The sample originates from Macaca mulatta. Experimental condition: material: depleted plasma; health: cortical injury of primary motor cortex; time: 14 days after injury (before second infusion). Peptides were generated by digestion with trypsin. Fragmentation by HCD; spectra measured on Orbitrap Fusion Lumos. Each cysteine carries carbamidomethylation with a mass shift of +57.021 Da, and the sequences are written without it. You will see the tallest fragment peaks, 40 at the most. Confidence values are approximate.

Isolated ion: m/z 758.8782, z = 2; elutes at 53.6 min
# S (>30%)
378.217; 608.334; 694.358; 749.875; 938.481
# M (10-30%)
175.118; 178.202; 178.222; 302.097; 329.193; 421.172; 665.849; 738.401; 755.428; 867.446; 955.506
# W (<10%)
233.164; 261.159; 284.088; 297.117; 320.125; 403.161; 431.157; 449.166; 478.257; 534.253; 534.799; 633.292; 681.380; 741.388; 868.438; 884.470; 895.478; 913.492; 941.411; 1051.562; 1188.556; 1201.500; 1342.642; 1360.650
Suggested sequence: EGDFLAEGGGVRGPR (confident, 99%)
Modified residues: none
Formula: C64H101N21O22
Matched intensity: 85%
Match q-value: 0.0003
Source protein: Fibrinogen alpha chain (FGA, F6UZ60)
Location: 51-65
Organism: Macaca mulatta
Order not shown by the fragments: G8-R12, G13-P14
Ions assigned: y1 at 175.118, int. FL-28 at 233.164, int. FL at 261.159, b3-18 at 284.088, b3 at 302.097, int. GDF at 320.125, y3 at 329.193, y8^2+ at 378.217, a4 at 421.172, b4-18 at 431.157, b4 at 449.166, y10^2+ at 478.257, y11^2+ at 534.799, y12^2+ at 608.334, b6 at 633.292, y13^2+ at 665.849, y7-17 at 681.380, y14^2+ at 694.358, y8-17 at 738.401, precursor-18^2+ at 749.875, y8 at 755.428, y9-17 at 867.446, y9 at 884.470, y10-17 at 938.481, y10 at 955.506, y11-17 at 1051.562, b12 at 1188.556, b14 at 1342.642